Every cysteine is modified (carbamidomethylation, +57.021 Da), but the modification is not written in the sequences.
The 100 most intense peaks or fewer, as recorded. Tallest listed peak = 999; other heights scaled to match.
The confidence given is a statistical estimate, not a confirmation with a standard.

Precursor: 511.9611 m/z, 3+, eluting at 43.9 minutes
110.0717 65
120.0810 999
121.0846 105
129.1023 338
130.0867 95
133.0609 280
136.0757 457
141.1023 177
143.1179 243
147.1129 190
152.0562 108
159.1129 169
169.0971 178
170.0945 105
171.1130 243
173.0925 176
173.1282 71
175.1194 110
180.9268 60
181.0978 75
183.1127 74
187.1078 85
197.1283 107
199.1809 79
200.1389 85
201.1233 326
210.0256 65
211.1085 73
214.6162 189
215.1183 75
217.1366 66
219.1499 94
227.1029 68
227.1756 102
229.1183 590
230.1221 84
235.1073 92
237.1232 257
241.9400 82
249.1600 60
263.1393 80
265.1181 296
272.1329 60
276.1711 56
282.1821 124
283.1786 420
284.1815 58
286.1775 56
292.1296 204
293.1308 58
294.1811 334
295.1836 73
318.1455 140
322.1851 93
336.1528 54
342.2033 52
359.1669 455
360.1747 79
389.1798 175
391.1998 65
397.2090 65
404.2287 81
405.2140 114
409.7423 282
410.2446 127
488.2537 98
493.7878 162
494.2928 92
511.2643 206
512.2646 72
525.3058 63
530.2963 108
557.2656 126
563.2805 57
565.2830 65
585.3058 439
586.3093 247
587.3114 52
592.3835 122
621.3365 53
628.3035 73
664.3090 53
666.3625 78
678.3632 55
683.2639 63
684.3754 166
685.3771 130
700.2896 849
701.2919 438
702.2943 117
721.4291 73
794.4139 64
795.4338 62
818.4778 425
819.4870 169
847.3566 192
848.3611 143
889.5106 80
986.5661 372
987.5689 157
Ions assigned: immonium F (120.0810) | immonium F isotope (121.0846) | y1-H2O (129.1023) | y1-NH3 (130.0867) | immonium Y (136.0757) | a2 (143.1179) | y1 (147.1129) | b2 (171.1130) | y2-H2O (276.1711) | internal LPA (282.1821) | y2 (294.1811) | y2 isotope (295.1836) | internal ATY-H2O (318.1455) | internal ATY (336.1528) | internal PEGL (397.2090) | y7^2 (409.7423) | y7^2 isotope (410.2446) | y9^2 (493.7878) | y9^2 isotope (494.2928) | internal PEGLK (525.3058) | b5-H2O (530.2963) | y5 (592.3835) | y6 (721.4291) | b8-H2O (795.4338) | y7 (818.4778) | y7 isotope (819.4870) | y8 (889.5106) | y9 (986.5661) | y9 isotope (987.5689)
Peptide matches:
  VATYLPAPEGLKFK (almost certain, 99%)
Calculated mass: 1532.8603 Da; Precursor error: +0.8 ppm; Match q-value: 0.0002; Protein: Tenascin (TNC, P24821)

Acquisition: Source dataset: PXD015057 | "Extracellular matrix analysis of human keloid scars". The sample was prepared from Homo sapiens. Sample conditions: material: dermis (de-epithelialized skin); extract: 0.5 M sodium chloride (loosely bound ECM fraction). Protease: trypsin. The data come from Q Exactive.